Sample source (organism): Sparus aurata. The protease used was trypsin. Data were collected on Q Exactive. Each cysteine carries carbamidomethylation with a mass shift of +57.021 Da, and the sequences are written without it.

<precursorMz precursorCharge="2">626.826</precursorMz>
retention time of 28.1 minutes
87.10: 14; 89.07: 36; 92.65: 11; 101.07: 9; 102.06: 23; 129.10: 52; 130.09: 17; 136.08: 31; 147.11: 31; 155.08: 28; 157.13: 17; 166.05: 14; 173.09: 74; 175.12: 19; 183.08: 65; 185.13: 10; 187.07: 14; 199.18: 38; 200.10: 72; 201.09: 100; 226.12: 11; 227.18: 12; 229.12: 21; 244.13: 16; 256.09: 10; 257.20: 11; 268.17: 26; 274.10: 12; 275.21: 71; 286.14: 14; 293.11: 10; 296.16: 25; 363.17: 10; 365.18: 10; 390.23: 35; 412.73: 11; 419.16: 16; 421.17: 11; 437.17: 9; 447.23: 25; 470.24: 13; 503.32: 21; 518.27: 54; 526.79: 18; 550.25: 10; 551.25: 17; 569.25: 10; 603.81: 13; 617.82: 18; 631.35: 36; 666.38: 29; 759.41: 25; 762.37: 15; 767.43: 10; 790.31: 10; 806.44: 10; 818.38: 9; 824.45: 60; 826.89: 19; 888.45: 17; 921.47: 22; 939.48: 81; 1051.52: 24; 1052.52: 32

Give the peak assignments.
147.11: y(1) +K, 275.21: y(2) +K, 390.23: y(3) +D, 503.32: y(4) +I, 666.38: y(5) +Y, 767.43: y(6) +T, 824.45: y(7) +G, 412.73: y(7)++, 939.48: y(8) +D, 470.24: y(8)++, 526.79: y(9)++ +I, 201.09: b(2) +EA, 129.10: y(1)-H2O, 130.09: y(1)-NH3, 257.20: y(2)-H2O, 806.44: y(7)-H2O, 921.47: y(8)-H2O, 518.27: y(9)-NH3++, 183.08: b(2)-H2O, 296.16: b(3)-H2O, 569.25: b(6)-H2O, 102.06: a(1), 173.09: a(2), 617.82: p-H2O++, 157.13: int AI-CO, 185.13: int AI, 229.12: int ID, 244.13: int DK, 256.09: int DGT-H2O, 274.10: int DGT, 286.14: int IDG, 437.17: int DGTY, 136.08: Imm-Y

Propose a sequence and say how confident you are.
EAIDGTYIDKK, 99%
Another precursor seems to contribute: AQYEQIAANSR (2+), giving 175.12: y(1), 200.10: b(2), 363.17: b(3), 447.23: y(4), 631.35: y(6), 759.41: y(7), 888.45: y(8), 1051.52: y(9)